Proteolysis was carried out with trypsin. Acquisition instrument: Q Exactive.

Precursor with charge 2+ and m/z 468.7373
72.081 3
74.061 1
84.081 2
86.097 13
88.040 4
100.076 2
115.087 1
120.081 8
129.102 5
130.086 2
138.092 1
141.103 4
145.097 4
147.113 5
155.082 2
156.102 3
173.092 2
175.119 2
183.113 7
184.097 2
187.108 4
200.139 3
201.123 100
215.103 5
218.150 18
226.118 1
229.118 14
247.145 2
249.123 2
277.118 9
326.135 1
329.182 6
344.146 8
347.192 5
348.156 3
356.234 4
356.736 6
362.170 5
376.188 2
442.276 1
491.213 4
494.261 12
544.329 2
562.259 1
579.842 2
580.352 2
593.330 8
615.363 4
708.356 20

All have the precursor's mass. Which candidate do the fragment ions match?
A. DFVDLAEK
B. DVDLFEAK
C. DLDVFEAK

It is C, DLDVFEAK. Matched b and y ions: 3 for A, 5 for B and 8 for C.

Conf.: high, 99%
Fragment assignments: immonium V 72.081, immonium K-NH3 84.081, immonium L/I 86.097, a1 88.040, immonium F 120.081, y1-H2O 129.102, y1-NH3 130.086, y1 147.113, internal DV-CO 187.108, y2-H2O 200.139, a2 201.123, internal DV 215.103, y2 218.150, b2 229.118, internal VF 247.145, internal FE-CO 249.123, internal FE 277.118, b3-H2O 326.135, y3-H2O 329.182, b3 344.146, y3 347.192, internal FEA 348.156, internal DVF 362.170, internal VFE 376.188, internal DVFE 491.213, y4 494.261, y5 593.330, y6 708.356